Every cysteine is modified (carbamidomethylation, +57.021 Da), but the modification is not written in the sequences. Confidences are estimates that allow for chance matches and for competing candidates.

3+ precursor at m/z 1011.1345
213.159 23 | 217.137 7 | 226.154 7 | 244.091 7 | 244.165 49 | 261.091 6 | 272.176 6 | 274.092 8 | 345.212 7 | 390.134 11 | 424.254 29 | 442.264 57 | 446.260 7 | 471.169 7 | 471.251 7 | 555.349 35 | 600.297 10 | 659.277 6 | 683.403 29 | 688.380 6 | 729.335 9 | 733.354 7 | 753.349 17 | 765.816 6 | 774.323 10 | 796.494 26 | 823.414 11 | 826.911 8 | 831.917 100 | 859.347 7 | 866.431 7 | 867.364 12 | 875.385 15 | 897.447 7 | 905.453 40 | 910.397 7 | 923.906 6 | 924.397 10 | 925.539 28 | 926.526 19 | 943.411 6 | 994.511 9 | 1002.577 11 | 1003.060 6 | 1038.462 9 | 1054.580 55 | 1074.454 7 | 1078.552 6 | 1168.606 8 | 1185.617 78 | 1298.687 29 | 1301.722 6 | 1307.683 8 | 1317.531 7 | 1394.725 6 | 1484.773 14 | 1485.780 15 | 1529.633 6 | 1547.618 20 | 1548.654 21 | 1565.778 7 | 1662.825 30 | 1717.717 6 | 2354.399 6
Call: VNKEEETDENETEWLMEEIQLPTPK - 0.99
Elemental formula: C130H203N31O50S
Theoretical neutral mass: 3030.4016 Da
Matched intensity: 57%
Bonds covered: 16 of 24
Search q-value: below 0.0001
Neutral mass: 3030.382 Da
Matched peaks:
244.165  y2 +PK
345.212  y3 +T
442.264  y4 +P
555.349  y5 +L
683.403  y6 +Q
796.494  y7 +I
925.539  y8 +E
1054.580  y9 +E
1185.617  y10 +M
1298.687  y11 +L
1484.773  y12 +W
471.251  b4
600.297  b5 +E
729.335  b6 +E
1074.454  b9 +TDE
1317.531  b11 +NE
659.277  b11++
1547.618  b13 +TE
774.323  b13++
867.364  b14++ +W
923.906  b15++ +L
226.154  y2-H2O
424.254  y4-H2O
1168.606  y10-NH3
1529.633  b13-H2O
765.816  b13-NH3++
244.091  int(EN)
261.091  int(ME)
390.134  int(MEE)
1485.780  y12 iso1
Apparently also in the isolation window: VLFPGNSTQYNILEGLEK, 2+, precursor 1011.53. Ions: b2 213.159, y4 446.260, y11 1307.683, y14 1565.778, y15 1662.825

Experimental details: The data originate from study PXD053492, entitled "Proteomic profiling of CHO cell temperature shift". Material from Cricetulus griseus was analysed. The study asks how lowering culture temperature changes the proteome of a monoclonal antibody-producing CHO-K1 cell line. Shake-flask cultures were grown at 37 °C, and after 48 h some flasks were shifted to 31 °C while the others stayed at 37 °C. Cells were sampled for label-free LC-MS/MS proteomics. Sample conditions: strain: CHO-K1 (monoclonal antibody producing); material: cells; medium: SFM-II; treatment: 37 °C (no shift). Cleaved with trypsin. The measurements used Orbitrap Eclipse as the mass spectrometer and HCD for fragmentation.